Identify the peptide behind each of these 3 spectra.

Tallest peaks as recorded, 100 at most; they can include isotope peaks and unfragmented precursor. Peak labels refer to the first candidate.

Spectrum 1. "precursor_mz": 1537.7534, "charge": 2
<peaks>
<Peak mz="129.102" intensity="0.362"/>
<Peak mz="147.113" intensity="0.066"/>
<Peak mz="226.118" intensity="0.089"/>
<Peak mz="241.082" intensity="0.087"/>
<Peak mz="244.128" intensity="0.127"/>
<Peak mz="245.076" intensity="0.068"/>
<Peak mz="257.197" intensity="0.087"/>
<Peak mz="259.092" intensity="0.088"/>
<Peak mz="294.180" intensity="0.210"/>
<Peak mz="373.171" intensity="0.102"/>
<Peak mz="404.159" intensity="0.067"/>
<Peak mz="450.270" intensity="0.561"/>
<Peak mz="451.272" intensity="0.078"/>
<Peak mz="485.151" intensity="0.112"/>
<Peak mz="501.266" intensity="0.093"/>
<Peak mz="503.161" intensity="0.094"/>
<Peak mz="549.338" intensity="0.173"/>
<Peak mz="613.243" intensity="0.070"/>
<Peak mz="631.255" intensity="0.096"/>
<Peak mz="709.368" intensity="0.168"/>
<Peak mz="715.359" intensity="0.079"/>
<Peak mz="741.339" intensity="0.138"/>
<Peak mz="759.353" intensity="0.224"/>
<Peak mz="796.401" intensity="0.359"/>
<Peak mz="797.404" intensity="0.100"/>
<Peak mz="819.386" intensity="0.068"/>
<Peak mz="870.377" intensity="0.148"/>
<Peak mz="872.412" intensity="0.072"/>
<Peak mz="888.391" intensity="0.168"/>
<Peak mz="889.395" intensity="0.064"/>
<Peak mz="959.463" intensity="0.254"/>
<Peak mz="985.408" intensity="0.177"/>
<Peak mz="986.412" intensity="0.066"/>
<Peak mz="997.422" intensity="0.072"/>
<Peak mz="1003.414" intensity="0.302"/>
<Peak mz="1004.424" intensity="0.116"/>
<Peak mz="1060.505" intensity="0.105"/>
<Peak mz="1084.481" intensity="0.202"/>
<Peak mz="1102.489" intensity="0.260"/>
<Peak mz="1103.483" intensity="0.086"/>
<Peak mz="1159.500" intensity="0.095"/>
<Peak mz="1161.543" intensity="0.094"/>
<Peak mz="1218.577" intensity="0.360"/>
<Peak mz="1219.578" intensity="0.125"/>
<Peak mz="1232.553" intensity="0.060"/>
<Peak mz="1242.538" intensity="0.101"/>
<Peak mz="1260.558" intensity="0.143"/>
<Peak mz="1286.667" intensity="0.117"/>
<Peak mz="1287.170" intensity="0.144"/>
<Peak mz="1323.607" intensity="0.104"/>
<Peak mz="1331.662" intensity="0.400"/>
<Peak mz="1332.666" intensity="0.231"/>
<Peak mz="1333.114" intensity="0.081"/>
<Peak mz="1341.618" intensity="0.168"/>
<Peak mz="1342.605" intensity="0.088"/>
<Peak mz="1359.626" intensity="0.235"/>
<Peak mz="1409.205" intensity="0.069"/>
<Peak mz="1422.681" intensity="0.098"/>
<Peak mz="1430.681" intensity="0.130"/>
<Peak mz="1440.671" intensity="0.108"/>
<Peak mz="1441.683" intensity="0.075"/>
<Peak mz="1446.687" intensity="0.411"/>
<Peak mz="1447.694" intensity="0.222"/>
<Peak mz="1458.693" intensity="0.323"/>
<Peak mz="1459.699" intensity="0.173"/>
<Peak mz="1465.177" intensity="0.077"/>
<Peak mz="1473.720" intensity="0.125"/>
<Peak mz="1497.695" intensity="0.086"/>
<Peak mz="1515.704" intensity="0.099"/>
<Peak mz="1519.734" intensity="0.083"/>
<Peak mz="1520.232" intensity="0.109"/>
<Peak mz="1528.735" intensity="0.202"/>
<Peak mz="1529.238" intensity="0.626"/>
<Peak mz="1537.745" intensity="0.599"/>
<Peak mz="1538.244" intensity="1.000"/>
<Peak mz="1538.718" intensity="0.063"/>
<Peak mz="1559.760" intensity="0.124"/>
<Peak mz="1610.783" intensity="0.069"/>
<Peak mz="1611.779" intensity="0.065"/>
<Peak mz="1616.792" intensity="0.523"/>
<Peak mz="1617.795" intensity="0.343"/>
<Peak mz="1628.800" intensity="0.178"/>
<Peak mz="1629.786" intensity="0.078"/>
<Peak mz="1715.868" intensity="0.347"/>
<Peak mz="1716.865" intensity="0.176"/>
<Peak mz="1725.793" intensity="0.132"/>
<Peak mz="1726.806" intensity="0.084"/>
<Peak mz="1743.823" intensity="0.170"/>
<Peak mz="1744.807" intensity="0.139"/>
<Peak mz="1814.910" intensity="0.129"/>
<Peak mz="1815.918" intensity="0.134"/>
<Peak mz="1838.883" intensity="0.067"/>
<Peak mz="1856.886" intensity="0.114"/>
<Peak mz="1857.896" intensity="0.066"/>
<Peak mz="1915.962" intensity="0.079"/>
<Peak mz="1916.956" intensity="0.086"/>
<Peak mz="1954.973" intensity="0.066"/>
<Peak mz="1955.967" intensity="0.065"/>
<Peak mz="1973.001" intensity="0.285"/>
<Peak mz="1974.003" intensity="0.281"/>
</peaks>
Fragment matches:
147.113  y1 +K
294.180  y2 +F
450.270  y4 +GV
549.338  y5 +V
709.368  y6 +C[Carbamidomethyl]
796.401  y7 +S
959.463  y8 +Y
1060.505  y9 +T
1161.543  y10 +T
1218.577  y11 +G
1331.662  y12 +L
1446.687  y13 +D
1559.760  y14 +I
1616.792  y15 +G
1715.868  y16 +V
1814.910  y17 +V
1915.962  y18 +T
1973.001  y19 +G
1286.667  y24++
259.092  b2 +EE
503.161  b4 +ED
631.255  b5 +K
759.353  b6 +K
888.391  b7 +E
1003.414  b8 +D
1102.489  b9 +V
1159.500  b10 +G
1260.558  b11 +T
1359.626  b12 +V
1458.693  b13 +V
1515.704  b14 +G
1628.800  b15 +I
1743.823  b16 +D
872.412  b16++
1856.886  b17 +L
1341.618  b25++
129.102  y1-H2O
1954.973  y19-H2O
241.082  b2-H2O
485.151  b4-H2O
613.243  b5-H2O
741.339  b6-H2O
870.377  b7-H2O
985.408  b8-H2O
1084.481  b9-H2O
1242.538  b11-H2O
1440.671  b13-H2O
1497.695  b14-H2O
1610.783  b15-H2O
1725.793  b16-H2O
1838.883  b17-H2O
1333.114  b25-NH3++
1232.553  a11
1528.735  precursor-H2O++
1529.238  precursor-NH3++
1537.745  precursor++
244.128  internal-DK
245.076  internal-ED
257.197  internal-KK
373.171  internal-EDK
404.159  internal-SC[Carbamidomethyl]VG
501.266  internal-EDKK
451.272  y4 iso1
797.404  y7 iso1
889.395  b7 iso1
986.412  b8-H2O iso1
1004.424  b8 iso1
1103.483  b9 iso1
1219.578  y11 iso1
1287.170  y24++ iso1
1332.666  y12 iso1
1441.683  b13-H2O iso1
1447.694  y13 iso1
1459.699  b13 iso1
1538.244  precursor++ iso1
1611.779  b15-H2O iso1
1617.795  y15 iso1
1716.865  y16 iso1
1726.806  b16-H2O iso1
1815.918  y17 iso1
1857.896  b17 iso1
1916.956  y18 iso1
1955.967  y19-H2O iso1
1974.003  y19 iso1
Peptide candidates:
#1 EEEDKKEDVGTVVGIDLGTTYSC[Carbamidomethyl]VGVFK (0.99)
Modifications: carbamidomethylation on C23 | Molecular formula: C133H212N32O49S | Precursor mass error: +3.9 ppm | Cleavages seen: 25 of 27

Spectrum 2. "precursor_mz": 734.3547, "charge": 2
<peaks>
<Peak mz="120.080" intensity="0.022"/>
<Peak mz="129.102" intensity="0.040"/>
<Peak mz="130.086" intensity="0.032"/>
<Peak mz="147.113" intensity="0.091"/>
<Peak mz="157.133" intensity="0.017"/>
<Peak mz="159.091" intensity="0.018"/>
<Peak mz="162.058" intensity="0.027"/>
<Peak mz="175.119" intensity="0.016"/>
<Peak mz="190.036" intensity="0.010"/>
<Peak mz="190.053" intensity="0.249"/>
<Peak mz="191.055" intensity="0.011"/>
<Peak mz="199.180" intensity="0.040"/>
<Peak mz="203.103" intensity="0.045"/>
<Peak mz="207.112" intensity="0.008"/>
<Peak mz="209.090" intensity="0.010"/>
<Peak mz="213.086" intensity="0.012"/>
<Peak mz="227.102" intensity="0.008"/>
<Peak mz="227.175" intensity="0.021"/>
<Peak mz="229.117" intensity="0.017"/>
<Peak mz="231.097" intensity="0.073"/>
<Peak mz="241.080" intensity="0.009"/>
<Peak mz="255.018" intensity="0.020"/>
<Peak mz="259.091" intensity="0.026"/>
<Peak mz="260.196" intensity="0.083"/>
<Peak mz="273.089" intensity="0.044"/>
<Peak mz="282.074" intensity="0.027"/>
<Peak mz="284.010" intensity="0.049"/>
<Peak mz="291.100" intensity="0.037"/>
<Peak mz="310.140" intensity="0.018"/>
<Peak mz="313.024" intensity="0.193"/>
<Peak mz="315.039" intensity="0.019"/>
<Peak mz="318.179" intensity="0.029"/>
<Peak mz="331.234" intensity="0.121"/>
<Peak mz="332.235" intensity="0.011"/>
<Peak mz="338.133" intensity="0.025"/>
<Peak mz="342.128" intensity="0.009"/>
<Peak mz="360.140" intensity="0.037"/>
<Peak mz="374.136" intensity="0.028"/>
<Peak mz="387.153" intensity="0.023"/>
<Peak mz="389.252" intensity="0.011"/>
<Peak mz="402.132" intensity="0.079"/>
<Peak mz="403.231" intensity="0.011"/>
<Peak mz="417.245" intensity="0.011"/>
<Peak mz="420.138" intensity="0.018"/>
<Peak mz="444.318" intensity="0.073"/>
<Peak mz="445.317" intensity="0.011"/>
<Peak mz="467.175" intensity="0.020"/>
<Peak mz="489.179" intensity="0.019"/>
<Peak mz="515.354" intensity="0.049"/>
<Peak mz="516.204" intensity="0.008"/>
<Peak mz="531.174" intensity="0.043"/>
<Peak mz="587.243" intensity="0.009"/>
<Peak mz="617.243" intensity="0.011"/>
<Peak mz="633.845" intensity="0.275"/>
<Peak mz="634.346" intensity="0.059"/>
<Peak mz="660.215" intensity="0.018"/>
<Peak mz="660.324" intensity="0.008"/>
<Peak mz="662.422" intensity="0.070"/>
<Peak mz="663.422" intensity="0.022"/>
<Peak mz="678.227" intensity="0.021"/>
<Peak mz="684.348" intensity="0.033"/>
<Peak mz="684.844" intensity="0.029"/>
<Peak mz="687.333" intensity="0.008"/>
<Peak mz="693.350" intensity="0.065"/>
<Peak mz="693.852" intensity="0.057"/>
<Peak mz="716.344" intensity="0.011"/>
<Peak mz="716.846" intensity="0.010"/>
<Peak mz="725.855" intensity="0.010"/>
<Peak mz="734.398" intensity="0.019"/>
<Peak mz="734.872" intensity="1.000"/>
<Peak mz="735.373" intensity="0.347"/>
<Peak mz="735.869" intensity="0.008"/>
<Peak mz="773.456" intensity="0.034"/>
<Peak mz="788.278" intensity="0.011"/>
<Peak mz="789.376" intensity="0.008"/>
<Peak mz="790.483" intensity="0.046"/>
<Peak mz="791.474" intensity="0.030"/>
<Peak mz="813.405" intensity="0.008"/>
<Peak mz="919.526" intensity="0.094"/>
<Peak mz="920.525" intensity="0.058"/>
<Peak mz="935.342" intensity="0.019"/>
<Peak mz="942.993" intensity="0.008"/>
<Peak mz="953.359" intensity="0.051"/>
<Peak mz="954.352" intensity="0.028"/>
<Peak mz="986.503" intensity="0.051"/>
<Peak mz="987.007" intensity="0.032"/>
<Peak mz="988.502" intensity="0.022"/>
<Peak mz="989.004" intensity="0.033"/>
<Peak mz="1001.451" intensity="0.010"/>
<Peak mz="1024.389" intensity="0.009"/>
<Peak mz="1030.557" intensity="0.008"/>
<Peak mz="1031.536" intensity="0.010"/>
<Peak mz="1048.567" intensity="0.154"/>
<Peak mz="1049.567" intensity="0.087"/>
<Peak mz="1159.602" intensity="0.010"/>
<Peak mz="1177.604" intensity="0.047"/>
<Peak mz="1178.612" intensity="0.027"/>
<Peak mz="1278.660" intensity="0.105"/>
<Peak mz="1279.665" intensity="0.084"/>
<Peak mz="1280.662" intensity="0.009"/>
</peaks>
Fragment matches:
147.113  y1 +K
260.196  y2 +L
331.234  y3 +A
444.318  y4 +L
515.354  y5 +A
662.422  y6 +F
790.483  y7 +Q
919.526  y8 +E
1048.567  y9 +E
1177.604  y10 +E
1278.660  y11 +T
190.053  b1 +[Acetyl]-M[Oxidation]
291.100  b2 +T
420.138  b3 +E
678.227  b5 +EE
953.359  b7 +QF
1024.389  b8 +A
129.102  y1-H2O
130.086  y1-NH3
773.456  y7-NH3
1030.557  y9-H2O
1031.536  y9-NH3
1159.602  y10-H2O
227.102  b2-CH4SO
273.089  b2-H2O
402.132  b3-H2O
531.174  b4-H2O
660.215  b5-H2O
788.278  b6-H2O
935.342  b7-H2O
162.058  a1
203.103  internal-TE-CO
213.086  internal-TE-H2O
231.097  internal-TE
241.080  internal-EE-H2O
259.091  internal-EE
342.128  internal-TEE-H2O
360.140  internal-TEE
387.153  internal-EEQ
403.231  internal-FALA
489.179  internal-TEEE
120.080  Imm-F
191.055  b1 iso1
332.235  y3 iso1
445.317  y4 iso1
663.422  y6 iso1
920.525  y8 iso1
1049.567  y9 iso1
1178.612  y10 iso1
1279.665  y11 iso1
1280.662  y11 iso2
Peptide candidates:
#1 [Acetyl]-M[Oxidation]TEEEQFALALK (0.99)
Modifications: acetylation on the N-terminus and oxidation on M1 | Molecular formula: C64H102N14O23S | Precursor mass error: -1.0 ppm | Cleavages seen: 11 of 11

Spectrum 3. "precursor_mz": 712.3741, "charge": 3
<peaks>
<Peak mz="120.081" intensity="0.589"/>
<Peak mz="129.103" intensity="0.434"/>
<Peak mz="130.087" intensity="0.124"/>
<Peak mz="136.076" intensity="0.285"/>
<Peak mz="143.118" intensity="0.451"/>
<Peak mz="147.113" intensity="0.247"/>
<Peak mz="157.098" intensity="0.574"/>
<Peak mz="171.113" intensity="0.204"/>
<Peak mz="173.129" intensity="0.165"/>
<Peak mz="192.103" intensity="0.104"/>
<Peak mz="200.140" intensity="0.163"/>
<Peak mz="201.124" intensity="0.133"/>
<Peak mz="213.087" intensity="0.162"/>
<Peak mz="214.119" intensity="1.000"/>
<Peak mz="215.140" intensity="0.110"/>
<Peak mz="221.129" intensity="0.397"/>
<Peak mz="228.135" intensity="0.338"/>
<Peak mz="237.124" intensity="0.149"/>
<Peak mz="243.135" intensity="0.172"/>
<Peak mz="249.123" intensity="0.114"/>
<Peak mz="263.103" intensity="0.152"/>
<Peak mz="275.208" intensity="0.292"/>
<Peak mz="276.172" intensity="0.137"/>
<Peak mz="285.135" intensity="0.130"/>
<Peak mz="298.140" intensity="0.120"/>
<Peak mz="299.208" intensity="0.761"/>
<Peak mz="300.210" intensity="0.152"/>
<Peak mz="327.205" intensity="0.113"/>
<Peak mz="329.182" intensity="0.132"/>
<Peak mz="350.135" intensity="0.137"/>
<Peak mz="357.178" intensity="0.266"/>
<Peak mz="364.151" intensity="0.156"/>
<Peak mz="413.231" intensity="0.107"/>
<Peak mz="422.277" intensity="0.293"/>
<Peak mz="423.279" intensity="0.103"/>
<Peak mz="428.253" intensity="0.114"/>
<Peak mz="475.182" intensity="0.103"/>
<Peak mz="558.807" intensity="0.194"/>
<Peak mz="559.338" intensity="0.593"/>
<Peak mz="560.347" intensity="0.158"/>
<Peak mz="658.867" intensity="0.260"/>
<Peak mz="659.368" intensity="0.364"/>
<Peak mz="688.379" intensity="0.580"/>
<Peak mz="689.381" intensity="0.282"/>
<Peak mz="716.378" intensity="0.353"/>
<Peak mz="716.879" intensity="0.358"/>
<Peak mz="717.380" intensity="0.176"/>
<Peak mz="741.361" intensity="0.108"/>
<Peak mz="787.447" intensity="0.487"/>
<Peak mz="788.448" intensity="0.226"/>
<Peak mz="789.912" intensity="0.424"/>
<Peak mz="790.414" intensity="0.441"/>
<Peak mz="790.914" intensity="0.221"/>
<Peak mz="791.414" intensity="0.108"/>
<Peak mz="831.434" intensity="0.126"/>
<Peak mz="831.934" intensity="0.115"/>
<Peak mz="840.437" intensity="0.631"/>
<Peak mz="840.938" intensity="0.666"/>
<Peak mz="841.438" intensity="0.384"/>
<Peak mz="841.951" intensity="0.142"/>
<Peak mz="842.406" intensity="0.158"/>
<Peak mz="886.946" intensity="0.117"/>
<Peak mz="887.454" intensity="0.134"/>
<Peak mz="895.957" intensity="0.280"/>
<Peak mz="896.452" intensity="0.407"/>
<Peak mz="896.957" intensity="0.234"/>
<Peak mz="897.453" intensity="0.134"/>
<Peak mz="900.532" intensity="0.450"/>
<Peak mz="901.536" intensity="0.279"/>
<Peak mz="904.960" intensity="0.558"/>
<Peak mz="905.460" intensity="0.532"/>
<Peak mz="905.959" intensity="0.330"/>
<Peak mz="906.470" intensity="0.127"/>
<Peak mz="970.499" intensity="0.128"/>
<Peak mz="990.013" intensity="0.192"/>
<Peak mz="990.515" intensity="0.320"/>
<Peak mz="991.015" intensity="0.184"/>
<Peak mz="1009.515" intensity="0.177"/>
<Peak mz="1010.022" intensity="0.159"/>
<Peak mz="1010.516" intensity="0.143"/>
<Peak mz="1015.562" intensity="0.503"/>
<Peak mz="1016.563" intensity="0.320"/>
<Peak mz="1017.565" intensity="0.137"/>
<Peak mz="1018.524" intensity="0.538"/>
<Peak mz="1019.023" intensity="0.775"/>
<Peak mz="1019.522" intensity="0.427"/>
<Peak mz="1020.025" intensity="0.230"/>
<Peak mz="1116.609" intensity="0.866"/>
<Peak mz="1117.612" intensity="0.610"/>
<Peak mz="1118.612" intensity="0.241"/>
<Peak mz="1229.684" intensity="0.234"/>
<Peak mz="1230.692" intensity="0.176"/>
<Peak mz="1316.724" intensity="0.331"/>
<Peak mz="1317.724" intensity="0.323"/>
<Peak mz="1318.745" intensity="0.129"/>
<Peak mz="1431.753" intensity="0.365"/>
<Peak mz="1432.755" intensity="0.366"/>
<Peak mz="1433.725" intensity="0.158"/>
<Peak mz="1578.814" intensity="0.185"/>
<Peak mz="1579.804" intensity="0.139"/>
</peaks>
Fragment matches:
147.113  y1 +K
275.208  y2 +K
422.277  y3 +F
559.338  y4 +H
688.379  y5 +E
787.447  y6 +V
900.532  y7 +L
1015.562  y8 +D
1116.609  y9 +T
558.807  y9++
1229.684  y10 +L
1316.724  y11 +S
658.867  y11++
1431.753  y12 +D
716.378  y12++
1578.814  y13 +F
789.912  y13++
840.437  y14++ +T
904.960  y15++ +E
990.013  y17++ +GL
1018.524  y18++ +G
157.098  b2 +VG
214.119  b3 +G
327.205  b4 +L
130.087  y1-NH3
831.434  y14-H2O++
895.957  y15-H2O++
896.452  y15-NH3++
1009.515  y18-H2O++
129.103  a2
299.208  a4
143.118  internal-GL-CO
171.113  internal-GL
173.129  internal-SL-CO
201.124  internal-SL
215.140  internal-LT
221.129  internal-TF-CO
228.135  internal-GGL
243.135  internal-LE
249.123  internal-TF
263.103  internal-FD
276.172  internal-FK
285.135  internal-HF
350.135  internal-FDS
357.178  internal-GGLE
364.151  internal-TFD
413.231  internal-HFK
120.081  Imm-F
300.210  a4 iso1
423.279  y3 iso1
659.368  y11++ iso1
689.381  y5 iso1
716.879  y12++ iso1
717.380  y12++ iso2
788.448  y6 iso1
790.414  y13++ iso1
790.914  y13++ iso2
791.414  y13++ iso3
831.934  y14-H2O++ iso1
840.938  y14++ iso1
841.438  y14++ iso2
896.957  y15-NH3++ iso1
897.453  y15-NH3++ iso2
901.536  y7 iso1
905.460  y15++ iso1
905.959  y15++ iso2
990.515  y17++ iso1
991.015  y17++ iso2
1010.022  y18-H2O++ iso1
1010.516  y18-H2O++ iso2
1016.563  y8 iso1
1017.565  y8 iso2
1019.023  y18++ iso1
1019.522  y18++ iso2
1020.025  y18++ iso3
1117.612  y9 iso1
1118.612  y9 iso2
1230.692  y10 iso1
1317.724  y11 iso1
1432.755  y12 iso1
Peptide candidates:
#1 VGGLETFDSLTDLVEHFKK (0.99)
Modifications: none | Molecular formula: C97H151N23O31 | Precursor mass error: +2.7 ppm | Cleavages seen: 18 of 18

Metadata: Sample source (organism): Homo sapiens. Note that fragmentation was by HCD.